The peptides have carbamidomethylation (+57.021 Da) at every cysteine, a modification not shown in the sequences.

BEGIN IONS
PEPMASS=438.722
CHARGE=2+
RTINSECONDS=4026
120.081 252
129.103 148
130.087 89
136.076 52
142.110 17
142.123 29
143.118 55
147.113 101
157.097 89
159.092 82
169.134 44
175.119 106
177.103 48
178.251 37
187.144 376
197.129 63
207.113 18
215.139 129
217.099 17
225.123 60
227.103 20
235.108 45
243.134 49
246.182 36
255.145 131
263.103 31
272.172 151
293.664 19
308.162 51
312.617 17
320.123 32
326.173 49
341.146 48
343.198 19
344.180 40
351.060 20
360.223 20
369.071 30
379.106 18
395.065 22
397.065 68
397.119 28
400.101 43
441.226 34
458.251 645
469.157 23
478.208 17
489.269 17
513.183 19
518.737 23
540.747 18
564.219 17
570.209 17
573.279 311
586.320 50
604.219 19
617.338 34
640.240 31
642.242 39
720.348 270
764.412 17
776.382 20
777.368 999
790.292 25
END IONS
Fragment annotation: 175.119: y1, 272.172: y2, 458.251: y3, 573.279: y4, 720.348: y5, 777.368: y6, 157.097: b2, 255.145: y2-NH3, 441.226: y3-NH3, 129.103: a2, 235.108: FD-CO internal, 263.103: FD internal, 320.123: GFD internal, 120.081: imm(F), 159.092: imm(W)
Proposed peptide: VGFDWPR
Conf.: near certain
Share of listed intensity explained: 61%; Bond coverage: 6 of 6; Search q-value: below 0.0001; Order not fixed by the main ion series: none

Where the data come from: The biological source of the sample is Moorella thermoacetica ATCC 39073. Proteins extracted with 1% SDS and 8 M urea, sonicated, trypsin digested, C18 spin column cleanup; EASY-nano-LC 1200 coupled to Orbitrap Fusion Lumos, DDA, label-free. Sample details: strain: ATCC 39073. Proteins were cut into peptides with trypsin. Setup: Orbitrap Fusion Lumos, HCD.